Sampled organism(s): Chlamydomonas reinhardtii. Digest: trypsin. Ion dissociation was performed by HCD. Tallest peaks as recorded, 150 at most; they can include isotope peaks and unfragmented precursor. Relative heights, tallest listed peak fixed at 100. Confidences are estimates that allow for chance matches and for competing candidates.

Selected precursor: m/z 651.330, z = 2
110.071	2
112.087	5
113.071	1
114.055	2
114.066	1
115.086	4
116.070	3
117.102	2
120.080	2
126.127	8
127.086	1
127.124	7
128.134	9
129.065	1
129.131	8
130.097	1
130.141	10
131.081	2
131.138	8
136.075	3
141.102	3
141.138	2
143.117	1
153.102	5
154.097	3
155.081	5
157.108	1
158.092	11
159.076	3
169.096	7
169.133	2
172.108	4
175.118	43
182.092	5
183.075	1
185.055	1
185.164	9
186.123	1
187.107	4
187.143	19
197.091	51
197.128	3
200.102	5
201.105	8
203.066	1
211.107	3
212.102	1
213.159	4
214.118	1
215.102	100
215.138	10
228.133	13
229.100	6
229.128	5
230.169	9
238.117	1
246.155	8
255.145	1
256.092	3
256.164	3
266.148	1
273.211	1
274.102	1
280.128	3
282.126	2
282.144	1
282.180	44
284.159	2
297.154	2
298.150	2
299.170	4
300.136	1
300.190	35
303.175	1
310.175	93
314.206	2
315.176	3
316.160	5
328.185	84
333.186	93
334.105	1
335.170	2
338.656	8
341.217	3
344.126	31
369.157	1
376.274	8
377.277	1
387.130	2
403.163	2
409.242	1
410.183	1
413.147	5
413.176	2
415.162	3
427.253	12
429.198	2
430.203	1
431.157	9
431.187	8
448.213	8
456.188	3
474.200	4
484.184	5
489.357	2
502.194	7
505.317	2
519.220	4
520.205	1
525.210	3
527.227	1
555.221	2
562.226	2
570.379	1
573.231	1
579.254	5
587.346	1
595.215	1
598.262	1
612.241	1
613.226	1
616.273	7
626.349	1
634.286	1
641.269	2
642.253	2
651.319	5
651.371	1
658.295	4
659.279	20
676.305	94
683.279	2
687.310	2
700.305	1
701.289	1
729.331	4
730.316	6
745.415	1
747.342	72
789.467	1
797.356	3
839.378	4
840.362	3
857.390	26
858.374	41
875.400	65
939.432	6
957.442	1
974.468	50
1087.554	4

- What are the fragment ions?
  y1 = 175.12, y2 = 246.16, y3 = 333.19, y4 = 448.21, y5 = 579.25, y6 = 676.31, y6^2+ = 338.66, y7 = 747.34, y8 = 875.40, y9 = 974.47, y10 = 1087.55, b1 = 114.06, b2 = 215.10, b3 = 328.19, b4 = 427.25, b6 = 626.35, y1-18 = 157.11, y1-17 = 158.09, y2-17 = 229.13, y3-18 = 315.18, y3-17 = 316.16, y4-18 = 430.20, y4-17 = 431.19, y5-17 = 562.23, y6-18 = 658.30, y6-17 = 659.28, y7-18 = 729.33, y7-17 = 730.32, y8-18 = 857.39, y8-17 = 858.37, y8-18^2+ = 429.20, y9-17 = 957.44, b2-18 = 197.09, b3-18 = 310.18, b4-18 = 409.24, a2 = 187.11, a3 = 300.19, int. SA-28 = 131.08, int. AP-28 = 141.10, int. SA = 159.08, int. AP = 169.10, int. QA-28 = 172.11, int. DS-18 = 185.06, int. LV-28 = 185.16, int. TL-28 = 187.14, int. TL-18 = 197.13, int. QA = 200.10, int. PM-28 = 201.11, int. DS = 203.07, int. LV = 213.16, int. TL = 215.14, int. VQ = 228.13, int. PM = 229.10, int. DSA-18 = 256.09, int. DSA = 274.10, int. QAP = 297.15, int. VQA = 299.17, int. APM = 300.14, int. TLV = 314.21, int. MDS = 334.11, int. LVQ = 341.22, int. PMD = 344.13, int. APMD = 415.16, int. PMDS = 431.16, int. PMDSA = 502.19, imm R-17 = 112.09, reporter ion = 126.13, reporter ion = 127.12, reporter ion = 128.13, reporter ion = 129.13, reporter ion = 130.14, reporter ion = 131.14

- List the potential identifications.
  [Acetyl]-ATLVQAPMDSAR (secure)

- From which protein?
  Tetratricopeptide repeat protein 29 (p44, A9ZPM1), residues 2 to 13.